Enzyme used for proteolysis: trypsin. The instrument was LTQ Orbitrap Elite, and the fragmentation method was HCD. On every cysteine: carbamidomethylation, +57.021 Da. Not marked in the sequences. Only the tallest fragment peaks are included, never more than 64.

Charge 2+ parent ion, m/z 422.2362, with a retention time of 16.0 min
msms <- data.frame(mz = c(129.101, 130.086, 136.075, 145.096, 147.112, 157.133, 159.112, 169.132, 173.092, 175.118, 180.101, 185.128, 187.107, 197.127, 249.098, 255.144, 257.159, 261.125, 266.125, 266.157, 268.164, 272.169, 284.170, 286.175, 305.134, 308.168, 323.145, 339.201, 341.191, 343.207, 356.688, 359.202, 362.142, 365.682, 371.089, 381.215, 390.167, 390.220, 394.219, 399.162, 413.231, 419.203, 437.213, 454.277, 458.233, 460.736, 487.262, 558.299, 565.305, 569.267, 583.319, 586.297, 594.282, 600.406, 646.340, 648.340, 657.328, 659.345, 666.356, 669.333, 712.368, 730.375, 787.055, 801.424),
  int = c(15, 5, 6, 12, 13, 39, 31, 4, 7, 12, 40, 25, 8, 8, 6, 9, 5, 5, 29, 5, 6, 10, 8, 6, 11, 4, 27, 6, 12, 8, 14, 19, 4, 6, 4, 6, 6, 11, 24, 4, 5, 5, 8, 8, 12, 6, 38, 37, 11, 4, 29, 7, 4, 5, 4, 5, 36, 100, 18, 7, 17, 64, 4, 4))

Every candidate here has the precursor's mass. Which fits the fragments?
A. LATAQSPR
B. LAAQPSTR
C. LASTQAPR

Best fit: A
Series b and y, matched ions: 9 for A, 4 for B and 6 for C.

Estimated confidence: very high, 99%
Peak identities:
mz,ion
175.118,y1
272.169,y2
359.202,y3
487.262,y4
558.299,y5
659.345,y6
730.375,y7
185.128,b2
286.175,b3
255.144,y2-17
341.191,y3-18
712.368,y7-18
356.688,y7-18^2+
268.164,b3-18
339.201,b4-18
157.133,a2
413.231,precursor-18^2+
145.096,AT-28 internal
173.092,AT internal